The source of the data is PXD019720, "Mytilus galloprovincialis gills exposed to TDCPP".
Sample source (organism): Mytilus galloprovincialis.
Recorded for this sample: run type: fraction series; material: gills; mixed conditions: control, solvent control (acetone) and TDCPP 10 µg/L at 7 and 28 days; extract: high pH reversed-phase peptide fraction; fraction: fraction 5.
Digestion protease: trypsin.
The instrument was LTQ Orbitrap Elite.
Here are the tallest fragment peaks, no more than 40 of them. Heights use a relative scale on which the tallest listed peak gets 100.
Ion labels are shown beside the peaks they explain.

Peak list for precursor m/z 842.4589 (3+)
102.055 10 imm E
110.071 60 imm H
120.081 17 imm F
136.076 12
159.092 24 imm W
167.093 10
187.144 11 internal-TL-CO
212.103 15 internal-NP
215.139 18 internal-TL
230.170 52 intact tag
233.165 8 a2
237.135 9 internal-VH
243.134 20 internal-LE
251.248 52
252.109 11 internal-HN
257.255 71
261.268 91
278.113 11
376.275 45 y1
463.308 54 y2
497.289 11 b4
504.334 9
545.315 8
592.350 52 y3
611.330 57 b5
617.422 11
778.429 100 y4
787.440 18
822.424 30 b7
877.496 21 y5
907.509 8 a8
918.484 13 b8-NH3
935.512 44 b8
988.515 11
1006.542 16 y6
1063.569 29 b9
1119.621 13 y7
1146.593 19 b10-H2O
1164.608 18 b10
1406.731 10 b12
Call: FLVHNPNLQTLELEVWESK[+229.1629]
How sure: high, 99%
Modified residues: a TMT 6/10/11-plex tag on K19; Cleavages seen: 13 of 18